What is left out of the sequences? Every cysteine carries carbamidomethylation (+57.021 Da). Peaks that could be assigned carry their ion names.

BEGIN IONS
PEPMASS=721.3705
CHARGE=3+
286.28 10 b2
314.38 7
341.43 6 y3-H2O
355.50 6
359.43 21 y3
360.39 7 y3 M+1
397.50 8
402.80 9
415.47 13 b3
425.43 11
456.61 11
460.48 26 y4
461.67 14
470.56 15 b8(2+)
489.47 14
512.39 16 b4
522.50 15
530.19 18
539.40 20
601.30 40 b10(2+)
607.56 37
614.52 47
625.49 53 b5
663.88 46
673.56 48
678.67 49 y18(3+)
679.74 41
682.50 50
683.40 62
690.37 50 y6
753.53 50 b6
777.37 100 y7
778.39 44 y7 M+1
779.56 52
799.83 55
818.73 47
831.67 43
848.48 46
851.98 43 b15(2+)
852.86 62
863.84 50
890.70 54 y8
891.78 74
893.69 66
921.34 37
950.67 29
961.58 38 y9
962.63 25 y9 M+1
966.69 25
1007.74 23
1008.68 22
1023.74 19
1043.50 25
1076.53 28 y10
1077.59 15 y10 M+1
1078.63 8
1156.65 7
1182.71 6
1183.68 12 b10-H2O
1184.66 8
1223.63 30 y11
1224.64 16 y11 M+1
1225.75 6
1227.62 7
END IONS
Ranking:
  EREPLKSVFDAISTETPDK (99%)
Mods: none; Chemical formula: C94H152N24O34; Mass error: -0.3 ppm; Intensity explained: 39%; Bonds covered: 14 of 18; Source protein: Marker of proliferation Ki-67 (MKI67, A0A8V0XI12); Position in protein: 1016-1034; Precursor neutral mass: 2161.090 Da

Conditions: Taxon: Gallus gallus. Enzymatic digestion was performed using trypsin. Data were collected on LTQ Orbitrap Velos. Fragments were measured at unit resolution, so match them within 0.5 m/z.